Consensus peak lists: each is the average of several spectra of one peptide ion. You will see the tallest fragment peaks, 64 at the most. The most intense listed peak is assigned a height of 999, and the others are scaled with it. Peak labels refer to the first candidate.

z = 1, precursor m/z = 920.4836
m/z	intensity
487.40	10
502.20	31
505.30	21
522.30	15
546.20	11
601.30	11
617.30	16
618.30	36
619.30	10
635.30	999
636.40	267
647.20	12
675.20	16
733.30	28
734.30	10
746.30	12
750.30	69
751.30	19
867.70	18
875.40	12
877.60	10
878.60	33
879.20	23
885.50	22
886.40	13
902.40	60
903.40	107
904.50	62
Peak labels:
635.30,y5
636.40,y5 isotope
903.40,parent-NH3
750.30,y6
902.40,parent-H2O
751.30,y6 isotope
Possible peptides:
* VADLFEAR, secure, 99%
Modified residues: none
Chemical formula: C41H65N11O13
Explained intensity: 78%
Bond coverage: 2 of 7
Source protein: DNA-directed RNA polymerase subunit beta' (rpoC, P0A8T7)
Residues whose order the peaks leave open: V1-A2, L4-R8

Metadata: The sample was sourced from Escherichia coli. Fragmentation was done with CID. Fragment masses are of low resolution, good to about 0.5 m/z.